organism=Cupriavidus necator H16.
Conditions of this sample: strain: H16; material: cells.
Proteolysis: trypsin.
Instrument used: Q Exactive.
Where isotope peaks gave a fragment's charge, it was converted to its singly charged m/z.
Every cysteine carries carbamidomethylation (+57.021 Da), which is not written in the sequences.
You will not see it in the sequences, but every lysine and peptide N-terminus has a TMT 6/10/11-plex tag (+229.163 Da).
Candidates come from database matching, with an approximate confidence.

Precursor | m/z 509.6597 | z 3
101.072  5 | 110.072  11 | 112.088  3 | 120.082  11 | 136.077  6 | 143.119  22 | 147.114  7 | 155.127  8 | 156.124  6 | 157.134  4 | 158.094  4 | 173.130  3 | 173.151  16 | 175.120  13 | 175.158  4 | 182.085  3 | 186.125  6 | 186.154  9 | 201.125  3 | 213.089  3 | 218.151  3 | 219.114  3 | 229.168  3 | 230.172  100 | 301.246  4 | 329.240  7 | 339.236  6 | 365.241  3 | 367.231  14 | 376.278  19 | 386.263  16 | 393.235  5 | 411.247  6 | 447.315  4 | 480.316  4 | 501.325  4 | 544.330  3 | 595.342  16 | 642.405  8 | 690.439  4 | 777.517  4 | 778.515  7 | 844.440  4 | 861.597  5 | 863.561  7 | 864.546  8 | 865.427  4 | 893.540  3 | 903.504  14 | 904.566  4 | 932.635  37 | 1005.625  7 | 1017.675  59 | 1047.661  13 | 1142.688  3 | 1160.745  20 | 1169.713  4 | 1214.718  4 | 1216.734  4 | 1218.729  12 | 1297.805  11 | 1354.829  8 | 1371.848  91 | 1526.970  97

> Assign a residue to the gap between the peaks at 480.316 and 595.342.
The residue mass of aspartate (D) is 115.027, which matches the gap of 115.026.

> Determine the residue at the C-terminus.
Lysine [K].

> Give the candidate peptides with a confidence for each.
- HLDAGAKK - 99%

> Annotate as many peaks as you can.
110.072 (immonium H) | 230.172 (intact tag) | 339.236 (a(1)+) | 367.231 (b(1)+) | 376.278 (y(1)+) | 480.316 (b(2)+) | 595.342 (b(3)+) | 861.597 (y(4)+) | 932.635 (y(5)+) | 1047.661 (y(6)+) | 1160.745 (y(7)+) | 1526.970 (parent+)